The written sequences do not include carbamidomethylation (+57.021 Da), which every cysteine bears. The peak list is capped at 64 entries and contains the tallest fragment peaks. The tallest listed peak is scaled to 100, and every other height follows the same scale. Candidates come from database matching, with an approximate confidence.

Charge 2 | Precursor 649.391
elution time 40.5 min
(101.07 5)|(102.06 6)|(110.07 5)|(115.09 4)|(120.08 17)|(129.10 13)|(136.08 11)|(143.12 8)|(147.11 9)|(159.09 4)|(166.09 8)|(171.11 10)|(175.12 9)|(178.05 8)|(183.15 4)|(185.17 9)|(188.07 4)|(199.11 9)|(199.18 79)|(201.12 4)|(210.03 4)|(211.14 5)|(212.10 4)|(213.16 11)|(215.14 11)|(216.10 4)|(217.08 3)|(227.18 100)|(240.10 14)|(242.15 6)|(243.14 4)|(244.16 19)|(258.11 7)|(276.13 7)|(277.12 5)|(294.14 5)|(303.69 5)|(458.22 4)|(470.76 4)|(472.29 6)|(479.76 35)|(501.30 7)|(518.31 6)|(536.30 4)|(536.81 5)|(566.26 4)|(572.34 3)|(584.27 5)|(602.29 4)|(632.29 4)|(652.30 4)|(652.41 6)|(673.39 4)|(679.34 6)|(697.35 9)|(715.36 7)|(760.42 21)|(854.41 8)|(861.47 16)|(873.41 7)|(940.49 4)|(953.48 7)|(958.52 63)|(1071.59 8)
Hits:
- ILLPTSTAGSLPK (prob. 99%)
PTMs: none
Chemical formula: C59H104N14O18
Bonds covered: 9 of 12
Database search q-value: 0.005
Observed mass: 1296.767 Da
Peaks accounted for:
- 129.10: y1-H2O
- 147.11: y1
- 171.11: int PT-CO
- 183.15: int LP-CO
- 199.11: int PT
- 199.18: a2
- 201.12: int SL
- 211.14: int LP
- 216.10: int AGS
- 227.18: b2
- 244.16: y2
- 458.22: int PTSTA
- 470.76: y10-H2O++
- 479.76: y10++
- 501.30: y5
- 536.30: y11++
- 536.81: y11++ iso1
- 572.34: y6
- 673.39: y7
- 760.42: y8
- 861.47: y9
- 958.52: y10
- 1071.59: y11

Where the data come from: Enzymatic digestion was performed using trypsin. What were the spectra measured on? Q Exactive.